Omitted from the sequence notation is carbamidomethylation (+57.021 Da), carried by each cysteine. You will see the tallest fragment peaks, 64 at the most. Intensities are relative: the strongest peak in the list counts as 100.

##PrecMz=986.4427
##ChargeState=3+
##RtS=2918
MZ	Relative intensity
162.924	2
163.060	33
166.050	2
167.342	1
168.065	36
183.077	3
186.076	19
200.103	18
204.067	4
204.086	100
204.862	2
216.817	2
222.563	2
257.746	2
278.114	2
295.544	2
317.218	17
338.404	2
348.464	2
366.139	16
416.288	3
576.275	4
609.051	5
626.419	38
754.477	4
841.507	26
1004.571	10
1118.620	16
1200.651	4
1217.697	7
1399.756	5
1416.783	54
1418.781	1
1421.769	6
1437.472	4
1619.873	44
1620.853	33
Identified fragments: oxonium HexNAc-2H2O = 168.065 | b2-NH3 = 183.077 | oxonium HexNAc-H2O = 186.076 | b2 = 200.103 | oxonium HexNAc = 204.086 | int NY = 278.114 | y3 = 317.218 | oxonium HexHexNAc = 366.139 | y4 = 416.288 | b5 = 576.275 | y6 = 626.419 | y7 = 754.477 | y8 = 841.507 | y9 = 1004.571 | y10 = 1118.620 | y11-NH3 = 1200.651 | y11 = 1217.697 | Y0 = 1416.783 | Y1 = 1619.873
Candidate: AQVN(+1540.53)YSQPLVAVK 0.90
Modifications: an N-glycan of composition HexNAc2Hex7 on N4
Molecular formula: C122H201N19O64
Calculated monoisotopic mass: 2956.3058 Da
Mass error: +0.2 ppm
Matched intensity: 80%
Cleavages seen: 8 of 12
Precursor neutral mass: 2956.306 Da
Residues the ladder does not order: A1-Q2, P8-L9, A11-K13

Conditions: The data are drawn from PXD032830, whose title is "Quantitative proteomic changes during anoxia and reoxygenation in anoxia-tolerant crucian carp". Tissue lysis, acetone precipitation, reduction and alkylation, trypsin digestion, ZipTip C18 cleanup; nano-LC on a 50 cm PepMap C18 column with a Q Exactive, data-dependent top-10 HCD, label-free quantification. The sample: organism: Carassius carassius. The proteins were cleaved with trypsin. Mass spectrometer used: Q Exactive.